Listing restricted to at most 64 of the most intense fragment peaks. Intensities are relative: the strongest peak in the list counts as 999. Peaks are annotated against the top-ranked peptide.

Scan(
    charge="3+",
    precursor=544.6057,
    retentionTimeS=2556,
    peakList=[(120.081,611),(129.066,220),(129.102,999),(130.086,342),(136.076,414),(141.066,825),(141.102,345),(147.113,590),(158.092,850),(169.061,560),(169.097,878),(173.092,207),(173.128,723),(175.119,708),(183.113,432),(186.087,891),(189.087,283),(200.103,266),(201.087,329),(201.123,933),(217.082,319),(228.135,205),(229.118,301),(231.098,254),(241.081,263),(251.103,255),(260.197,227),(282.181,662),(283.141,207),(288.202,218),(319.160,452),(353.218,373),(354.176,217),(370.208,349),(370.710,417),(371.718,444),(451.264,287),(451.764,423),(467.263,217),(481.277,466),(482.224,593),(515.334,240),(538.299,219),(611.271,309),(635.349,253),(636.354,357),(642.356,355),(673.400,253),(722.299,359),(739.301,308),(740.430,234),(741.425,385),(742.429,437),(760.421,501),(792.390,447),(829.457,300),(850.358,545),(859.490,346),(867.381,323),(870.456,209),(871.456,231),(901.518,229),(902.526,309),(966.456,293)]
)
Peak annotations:
129.10,y1-H2O
186.09,b2
158.09,a2
282.18,int(PAL)
482.22,y4
147.11,y1
169.06,b2-NH3
850.36,y7-NH3
481.28,int(PALAQ)
319.16,y3
136.08,imm Y
353.22,int(PALA)
722.30,y6-NH3
130.09,y1-NH3
867.38,y7
611.27,y5
966.46,y8
538.30,b6
354.18,b4
467.26,b5
283.14,b3
Best match: ANPALAQVQQEYGDK
Est. probability: 99%
Mods: none
Chemical formula: C70H110N20O25
Monoisotopic mass: 1630.7951 Da
Precursor mass error: +0.1 ppm
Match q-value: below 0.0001
Protein match: Lipoprotein (MXAN_4966, Q1D2K1)
Residues: 222-236

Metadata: The analysed material came from Myxococcus xanthus DK 1622. Sample conditions: strain: DK1622 derivative. Protease used: trypsin. Spectrometer: Q Exactive.